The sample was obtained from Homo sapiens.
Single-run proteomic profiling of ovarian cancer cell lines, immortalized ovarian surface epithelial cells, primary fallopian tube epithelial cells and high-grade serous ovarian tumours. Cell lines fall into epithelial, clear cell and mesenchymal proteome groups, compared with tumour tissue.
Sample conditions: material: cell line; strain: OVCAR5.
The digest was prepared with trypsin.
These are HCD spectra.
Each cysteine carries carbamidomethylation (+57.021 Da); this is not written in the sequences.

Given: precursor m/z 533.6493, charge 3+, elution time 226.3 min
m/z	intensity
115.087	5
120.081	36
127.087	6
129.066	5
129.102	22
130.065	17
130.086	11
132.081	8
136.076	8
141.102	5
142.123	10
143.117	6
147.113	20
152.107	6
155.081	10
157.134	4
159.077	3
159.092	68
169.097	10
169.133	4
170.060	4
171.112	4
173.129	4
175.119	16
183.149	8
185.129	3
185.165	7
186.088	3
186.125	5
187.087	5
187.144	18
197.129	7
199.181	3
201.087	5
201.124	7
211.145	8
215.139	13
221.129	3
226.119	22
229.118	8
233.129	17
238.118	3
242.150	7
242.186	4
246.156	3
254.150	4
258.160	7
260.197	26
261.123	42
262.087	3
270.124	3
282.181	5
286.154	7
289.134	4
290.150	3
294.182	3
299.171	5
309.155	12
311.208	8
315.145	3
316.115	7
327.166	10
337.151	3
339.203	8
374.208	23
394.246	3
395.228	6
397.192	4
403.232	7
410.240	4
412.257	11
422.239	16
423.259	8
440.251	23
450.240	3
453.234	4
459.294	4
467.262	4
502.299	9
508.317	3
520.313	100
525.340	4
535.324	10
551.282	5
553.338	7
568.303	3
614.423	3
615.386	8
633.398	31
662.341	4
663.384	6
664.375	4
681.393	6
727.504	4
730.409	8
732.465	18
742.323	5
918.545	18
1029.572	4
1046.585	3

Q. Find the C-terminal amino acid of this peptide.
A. That is lysine (K).

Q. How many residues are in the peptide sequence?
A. The peptide is 14 residues long.

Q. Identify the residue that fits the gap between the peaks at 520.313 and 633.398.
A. The gap comes to 113.085. The residue that fits is leucine or isoleucine (L/I), residue mass 113.084.

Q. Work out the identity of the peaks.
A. 147.113 (y1+ +K) | 260.197 (y2+ +I) | 423.259 (y3+ +Y) | 520.313 (y4+ +P) | 633.398 (y5+ +I) | 732.465 (y6+ +V) | 918.545 (y7+ +W) | 215.139 (b2+ +LT) | 440.251 (b5+ +GPA) | 553.338 (b6+ +L) | 681.393 (b7+ +Q) | 129.102 (y1-H2O+) | 130.086 (y1-NH3+) | 242.186 (y2-H2O+) | 502.299 (y4-H2O+) | 1029.572 (y8-NH3+) | 197.129 (b2-H2O+) | 254.150 (b3-H2O+) | 422.239 (b5-H2O+) | 535.324 (b6-H2O+) | 663.384 (b7-H2O+) | 187.144 (a2+) | 412.257 (a5+) | 525.340 (a6+) | 127.087 (internal GP-CO) | 141.102 (internal PA-CO) | 155.081 (internal GP) | 157.134 (internal AL-CO) | 159.077 (internal TG) | 169.097 (internal PA) | 183.149 (internal IP-CO) | 185.129 (internal AL) | 211.145 (internal IP) | 226.119 (internal GPA) | 233.129 (internal PY-CO) | 242.150 (internal LQ) | 258.160 (internal WV-CO) | 261.123 (internal PY) | 282.181 (internal PAL) | 286.154 (internal WV) | 315.145 (internal QW) | 327.166 (internal TGPA) | 339.203 (internal GPAL) | 374.208 (internal IPY) | 410.240 (internal PALQ) | 136.076 (immonium Y) | 159.092 (immonium W)

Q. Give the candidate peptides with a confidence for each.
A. LTGPALQWVIPYIK
Conf.: 99%

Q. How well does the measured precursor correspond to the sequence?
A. Theoretical m/z = 533.6483, thus error = +1.8 ppm.

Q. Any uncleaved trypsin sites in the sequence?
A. No missed cleavages.

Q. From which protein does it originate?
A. Retrotransposon Gag-like protein 8B (RTL8B, Q17RB0), residues 72 to 85 (other genes whose proteins hold it: 1).

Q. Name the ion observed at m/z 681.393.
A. m/z 681.393, ion b7+, the first 7 residues (LTGPALQ), charge 1+.